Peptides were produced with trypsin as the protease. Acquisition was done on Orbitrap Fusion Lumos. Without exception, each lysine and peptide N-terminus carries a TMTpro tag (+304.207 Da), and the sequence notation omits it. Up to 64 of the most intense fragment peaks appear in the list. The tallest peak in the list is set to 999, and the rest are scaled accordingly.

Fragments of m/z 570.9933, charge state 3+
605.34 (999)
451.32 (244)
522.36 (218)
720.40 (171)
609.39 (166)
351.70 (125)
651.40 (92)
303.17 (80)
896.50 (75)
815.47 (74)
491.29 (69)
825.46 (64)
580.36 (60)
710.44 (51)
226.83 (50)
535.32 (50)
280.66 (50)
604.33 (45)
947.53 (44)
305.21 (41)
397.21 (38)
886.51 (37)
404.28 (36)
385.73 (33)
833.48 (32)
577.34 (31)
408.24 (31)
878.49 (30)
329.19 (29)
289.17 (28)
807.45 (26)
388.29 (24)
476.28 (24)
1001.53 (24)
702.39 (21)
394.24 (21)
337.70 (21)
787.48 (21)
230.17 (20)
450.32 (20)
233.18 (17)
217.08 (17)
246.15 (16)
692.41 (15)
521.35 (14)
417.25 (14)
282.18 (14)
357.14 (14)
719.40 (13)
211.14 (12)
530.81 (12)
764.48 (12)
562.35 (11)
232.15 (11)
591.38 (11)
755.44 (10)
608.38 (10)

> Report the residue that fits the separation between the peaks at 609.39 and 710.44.
The difference is 101.05, which corresponds to threonine (T), residue mass 101.05.

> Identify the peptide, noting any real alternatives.
WNPLADTSAK
P(correct): 99%
Also possible: none in contention

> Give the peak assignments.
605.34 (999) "b2"
451.32 (244) "y1"
522.36 (218) "y2"
720.40 (171) "?"
609.39 (166) "y3"
351.70 (125) "?"
651.40 (92) "?"
303.17 (80) "?"
896.50 (75) "y6"
815.47 (74) "b4"
491.29 (69) "b1"
825.46 (64) "y5"
580.36 (60) "?"
710.44 (51) "y4"
226.83 (50) "?"
535.32 (50) "?"
280.66 (50) "?"
604.33 (45) "?"
947.53 (44) "?"
305.21 (41) "cleaved tag"
397.21 (38) "int(PLAD)"
886.51 (37) "b5"
404.28 (36) "?"
385.73 (33) "?"
833.48 (32) "?"
577.34 (31) "a2"
408.24 (31) "?"
878.49 (30) "y6-H2O"
329.19 (29) "?"
289.17 (28) "?"
807.45 (26) "y5-H2O"
388.29 (24) "?"
476.28 (24) "?"
1001.53 (24) "b6"
702.39 (21) "b3"
394.24 (21) "?"
337.70 (21) "?"
787.48 (21) "a4"
230.17 (20) "?"
450.32 (20) "?"
233.18 (17) "?"
217.08 (17) "int(DT)"
246.15 (16) "?"
692.41 (15) "?"
521.35 (14) "?"
417.25 (14) "?"
282.18 (14) "int(PLA)"
357.14 (14) "?"
719.40 (13) "?"
211.14 (12) "int(PL)"
530.81 (12) "?"
764.48 (12) "?"
562.35 (11) "?"
232.15 (11) "?"
591.38 (11) "y3-H2O"
755.44 (10) "?"
608.38 (10) "?"
Likely co-fragmented peptide: VMANLNIAEK, charge 3, m/z 571.01; its peaks: b2 535.32, y2 580.36, y3 651.40, b4 720.40, y4 764.48, b5 833.48, b6 947.53